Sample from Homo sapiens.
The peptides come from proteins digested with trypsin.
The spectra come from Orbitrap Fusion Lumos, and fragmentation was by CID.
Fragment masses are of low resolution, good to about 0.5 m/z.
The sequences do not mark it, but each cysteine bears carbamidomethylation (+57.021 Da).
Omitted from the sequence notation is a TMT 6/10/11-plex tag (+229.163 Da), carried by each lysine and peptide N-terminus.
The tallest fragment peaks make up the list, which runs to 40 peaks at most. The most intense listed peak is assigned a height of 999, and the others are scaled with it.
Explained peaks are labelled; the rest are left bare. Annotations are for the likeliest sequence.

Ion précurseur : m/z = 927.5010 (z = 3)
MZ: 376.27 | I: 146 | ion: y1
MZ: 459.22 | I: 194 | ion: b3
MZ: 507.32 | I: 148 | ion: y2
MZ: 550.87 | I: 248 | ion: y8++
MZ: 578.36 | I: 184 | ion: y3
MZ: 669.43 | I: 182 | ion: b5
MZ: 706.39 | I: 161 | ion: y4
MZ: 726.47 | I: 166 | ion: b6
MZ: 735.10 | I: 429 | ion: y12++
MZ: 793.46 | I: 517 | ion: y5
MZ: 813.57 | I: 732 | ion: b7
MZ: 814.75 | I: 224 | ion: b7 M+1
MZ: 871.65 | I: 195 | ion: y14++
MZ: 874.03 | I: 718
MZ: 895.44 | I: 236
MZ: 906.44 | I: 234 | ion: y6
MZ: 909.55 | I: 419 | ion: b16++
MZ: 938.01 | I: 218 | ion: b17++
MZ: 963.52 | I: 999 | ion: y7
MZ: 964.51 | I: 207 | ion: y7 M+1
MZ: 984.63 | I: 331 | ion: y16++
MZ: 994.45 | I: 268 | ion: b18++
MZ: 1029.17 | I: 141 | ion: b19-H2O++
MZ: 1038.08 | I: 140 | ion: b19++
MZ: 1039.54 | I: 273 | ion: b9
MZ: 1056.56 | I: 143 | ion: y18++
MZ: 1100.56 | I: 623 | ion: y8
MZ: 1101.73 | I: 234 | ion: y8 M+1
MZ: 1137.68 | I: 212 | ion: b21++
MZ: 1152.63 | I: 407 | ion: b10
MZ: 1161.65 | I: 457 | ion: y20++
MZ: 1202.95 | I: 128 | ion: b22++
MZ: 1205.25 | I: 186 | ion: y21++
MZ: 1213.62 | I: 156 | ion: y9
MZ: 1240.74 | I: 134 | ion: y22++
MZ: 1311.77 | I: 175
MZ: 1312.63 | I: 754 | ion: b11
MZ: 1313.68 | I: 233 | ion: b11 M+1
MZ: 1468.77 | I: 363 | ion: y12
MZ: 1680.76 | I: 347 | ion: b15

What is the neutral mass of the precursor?
Neutral mass: 2779.481 Da; formula: (m/z − 1.00728) × 3.

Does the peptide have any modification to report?
Modifications to report: none.

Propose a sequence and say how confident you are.
AASPLGSPELCPSALHGLSQAMK
Confidence in the match: 99%
Alternatives: nothing close

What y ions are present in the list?
y1, y2, y3, y4, y5, y6, y7, y8, y9, y12, y14, y16, y18, y20, y21 and y22.

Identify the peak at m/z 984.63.
At m/z 984.63 the ion is y16++, which denotes the last 16 residues (PELCPSALHGLSQAMK), charge 2+.

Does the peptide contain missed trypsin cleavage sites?
No, none.

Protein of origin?
Focadhesin (FOCAD, Q5VW36), residues 1496 to 1518.